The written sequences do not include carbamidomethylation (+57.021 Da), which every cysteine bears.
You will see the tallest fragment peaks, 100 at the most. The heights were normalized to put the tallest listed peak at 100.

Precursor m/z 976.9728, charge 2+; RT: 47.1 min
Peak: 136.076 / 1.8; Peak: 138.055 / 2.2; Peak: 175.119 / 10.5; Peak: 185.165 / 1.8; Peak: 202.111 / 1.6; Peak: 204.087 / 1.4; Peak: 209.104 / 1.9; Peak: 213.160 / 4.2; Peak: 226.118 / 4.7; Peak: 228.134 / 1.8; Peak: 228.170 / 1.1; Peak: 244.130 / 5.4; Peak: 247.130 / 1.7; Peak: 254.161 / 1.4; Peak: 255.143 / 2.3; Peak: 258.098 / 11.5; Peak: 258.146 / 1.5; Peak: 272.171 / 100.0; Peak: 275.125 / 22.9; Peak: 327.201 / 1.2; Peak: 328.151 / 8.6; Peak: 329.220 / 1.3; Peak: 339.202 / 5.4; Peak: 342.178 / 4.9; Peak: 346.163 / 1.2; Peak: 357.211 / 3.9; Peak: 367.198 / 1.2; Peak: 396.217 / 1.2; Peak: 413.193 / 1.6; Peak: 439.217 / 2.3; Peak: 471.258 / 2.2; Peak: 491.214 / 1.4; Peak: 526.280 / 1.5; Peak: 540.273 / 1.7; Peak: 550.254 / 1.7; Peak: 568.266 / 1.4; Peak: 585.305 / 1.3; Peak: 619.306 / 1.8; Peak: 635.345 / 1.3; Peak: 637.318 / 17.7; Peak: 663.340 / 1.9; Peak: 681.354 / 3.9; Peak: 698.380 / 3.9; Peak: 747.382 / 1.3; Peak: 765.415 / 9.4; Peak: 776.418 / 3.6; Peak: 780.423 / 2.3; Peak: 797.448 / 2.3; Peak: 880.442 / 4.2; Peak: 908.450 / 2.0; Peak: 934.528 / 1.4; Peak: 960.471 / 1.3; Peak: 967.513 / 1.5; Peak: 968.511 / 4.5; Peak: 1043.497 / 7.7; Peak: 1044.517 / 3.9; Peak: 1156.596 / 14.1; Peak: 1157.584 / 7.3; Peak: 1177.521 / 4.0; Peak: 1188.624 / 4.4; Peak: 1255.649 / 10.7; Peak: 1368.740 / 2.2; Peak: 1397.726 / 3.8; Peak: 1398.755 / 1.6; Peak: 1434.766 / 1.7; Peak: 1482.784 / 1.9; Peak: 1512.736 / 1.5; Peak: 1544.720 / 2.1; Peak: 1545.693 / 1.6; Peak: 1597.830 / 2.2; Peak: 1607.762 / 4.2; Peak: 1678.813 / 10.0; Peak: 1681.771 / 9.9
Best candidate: HHAGFLISLQCGGSTDPR (90%)
Calculated mass: 1951.9323 Da | Mass error: -0.6 ppm | Backbone bonds with an ion: 8 of 17 | Neutral mass: 1951.931 Da | Order taken from the database: G4-F5, S8-D16
Fragment ions:
y1 175.12
int HA 209.10
a2 247.13
y2-18 254.16
y2-17 255.14
y2 272.17
b2 275.13
b3-18 328.15
b3 346.16
int HAGF 413.19
b5 550.25
a6 635.35
b6 663.34
b7 776.42
y17^2 908.45
y11 1177.52
y15 1607.76
y16 1678.81
b16 1681.77
Another precursor seems to contribute: DKLNNLVLYDKPTYEK/2 at m/z 977.03, with b2 244.13, b3 357.21, y3 439.22, b4 471.26, y5 637.32, b6 698.38, y6 765.42, b7 797.45, y7 880.44, y8 1043.50, b10 1188.62, y10 1255.65, y11 1368.74, y12 1482.78

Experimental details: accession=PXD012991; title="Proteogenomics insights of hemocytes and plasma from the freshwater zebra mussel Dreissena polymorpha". Source species: Dreissena polymorpha. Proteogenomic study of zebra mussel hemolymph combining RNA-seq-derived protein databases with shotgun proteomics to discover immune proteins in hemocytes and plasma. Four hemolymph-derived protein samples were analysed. Protease for the digest: trypsin. Acquisition instrument: Q Exactive.